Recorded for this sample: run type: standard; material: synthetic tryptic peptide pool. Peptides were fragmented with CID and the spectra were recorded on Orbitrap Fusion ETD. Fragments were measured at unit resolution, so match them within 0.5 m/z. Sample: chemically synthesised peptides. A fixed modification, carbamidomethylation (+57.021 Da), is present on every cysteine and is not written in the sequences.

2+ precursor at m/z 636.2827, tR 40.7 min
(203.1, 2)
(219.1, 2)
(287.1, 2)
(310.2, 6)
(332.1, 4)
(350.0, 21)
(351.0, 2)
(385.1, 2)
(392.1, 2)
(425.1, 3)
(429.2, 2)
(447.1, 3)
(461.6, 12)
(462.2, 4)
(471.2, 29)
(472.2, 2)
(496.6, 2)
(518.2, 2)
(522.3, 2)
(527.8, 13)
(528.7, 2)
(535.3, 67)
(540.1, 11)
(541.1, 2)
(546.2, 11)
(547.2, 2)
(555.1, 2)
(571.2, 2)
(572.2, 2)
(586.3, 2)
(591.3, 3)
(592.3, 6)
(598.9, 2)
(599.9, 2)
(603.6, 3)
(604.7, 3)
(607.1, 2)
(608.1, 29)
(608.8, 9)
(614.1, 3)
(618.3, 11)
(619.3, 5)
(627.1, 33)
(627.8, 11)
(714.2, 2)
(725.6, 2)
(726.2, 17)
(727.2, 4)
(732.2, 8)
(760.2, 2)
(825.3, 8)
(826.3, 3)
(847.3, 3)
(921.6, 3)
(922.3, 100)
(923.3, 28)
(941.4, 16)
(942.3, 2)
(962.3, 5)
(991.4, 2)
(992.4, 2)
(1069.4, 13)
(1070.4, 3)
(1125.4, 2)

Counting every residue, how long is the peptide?
The peptide has 10 residues.

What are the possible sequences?
1) SDFPVWDDYK	very strong

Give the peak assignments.
b_2 at 203.1; y_2 at 310.2; b_3-H2O at 332.1; b_3 at 350.0; b_3 iso1 at 351.0; y_3 at 425.1; b_4-H2O at 429.2; b_4 at 447.1; y_7 2+ at 461.6; a_5 at 518.2; y_8 2+ at 535.3; y_4 at 540.1; y_4 iso1 at 541.1; b_5 at 546.2; b_5 iso1 at 547.2; precursor-H2O 2+ at 627.1; y_5 at 726.2; y_5 iso1 at 727.2; b_6 at 732.2; y_6 at 825.3; y_6 iso1 at 826.3; b_7 at 847.3; y_7 at 922.3; y_7 iso1 at 923.3; b_8 at 962.3; y_8 at 1069.4; y_8 iso1 at 1070.4; b_9 at 1125.4

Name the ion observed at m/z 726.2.
The ion at m/z 726.2 is y_5, corresponding to the last 5 residues (WDDYK), charge 1+.

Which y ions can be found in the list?
y2, y3, y4, y5, y6, y7 and y8.

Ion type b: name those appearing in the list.
b2, b3, b4, b5, b6, b7, b8 and b9.